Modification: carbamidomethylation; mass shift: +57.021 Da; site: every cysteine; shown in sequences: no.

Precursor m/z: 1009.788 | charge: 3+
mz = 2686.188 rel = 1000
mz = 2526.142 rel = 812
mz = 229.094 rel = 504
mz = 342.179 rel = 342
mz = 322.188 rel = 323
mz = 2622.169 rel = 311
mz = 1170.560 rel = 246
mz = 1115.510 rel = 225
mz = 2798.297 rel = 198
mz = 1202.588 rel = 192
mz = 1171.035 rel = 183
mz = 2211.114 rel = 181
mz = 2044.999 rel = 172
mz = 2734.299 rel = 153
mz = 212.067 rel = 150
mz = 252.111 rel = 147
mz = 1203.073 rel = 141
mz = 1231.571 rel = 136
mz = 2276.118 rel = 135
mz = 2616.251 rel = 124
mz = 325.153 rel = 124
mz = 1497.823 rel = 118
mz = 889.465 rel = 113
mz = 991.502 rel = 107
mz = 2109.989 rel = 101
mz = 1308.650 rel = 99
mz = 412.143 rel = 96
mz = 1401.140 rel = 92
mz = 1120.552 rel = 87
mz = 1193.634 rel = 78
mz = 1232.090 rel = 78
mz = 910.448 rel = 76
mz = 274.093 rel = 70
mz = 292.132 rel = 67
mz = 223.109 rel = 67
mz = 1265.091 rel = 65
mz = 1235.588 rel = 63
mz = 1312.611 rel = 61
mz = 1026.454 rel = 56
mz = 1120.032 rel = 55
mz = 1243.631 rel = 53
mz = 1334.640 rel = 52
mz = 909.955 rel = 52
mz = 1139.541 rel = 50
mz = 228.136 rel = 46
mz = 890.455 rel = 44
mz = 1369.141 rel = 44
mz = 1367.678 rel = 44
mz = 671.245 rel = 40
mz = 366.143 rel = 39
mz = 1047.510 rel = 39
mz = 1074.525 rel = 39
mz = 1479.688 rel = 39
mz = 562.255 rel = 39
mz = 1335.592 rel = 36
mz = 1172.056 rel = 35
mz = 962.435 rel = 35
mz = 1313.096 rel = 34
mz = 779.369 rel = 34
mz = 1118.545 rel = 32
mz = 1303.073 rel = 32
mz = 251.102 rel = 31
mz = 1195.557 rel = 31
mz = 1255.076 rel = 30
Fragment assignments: 212.067 b2-NH3, 228.136 internal NL, 229.094 b2, 322.188 y2, 325.153 b3-NH3, 342.179 b3, 671.245 b6-NH3, 962.435 y8-CH4SO, 1120.032 y18 2+, 1170.560 y19 2+, 1235.588 y10-NH3, 1255.076 y21-NH3 2+, 2109.989 y17, 2526.142 y21, 2622.169 y22-CH4SO, 2686.188 y22
Suggested sequence: NNLCGETEEEQTRVDILENQAM[+15.9949]DFR [90%]
Molecular formula: C122H195N37O49S2
Bond coverage: 7 of 24
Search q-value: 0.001
Protein match: glutathione transferase (gstm.3, B8JIS5)
Residues: 84-108

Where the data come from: The sample under study is from Danio rerio. The sample: material: regenerating mandible tissue. The proteins had been digested by trypsin. Spectra from Q Exactive HF. Fragment peaks have been charge-reduced to 1+ wherever their charge could be determined.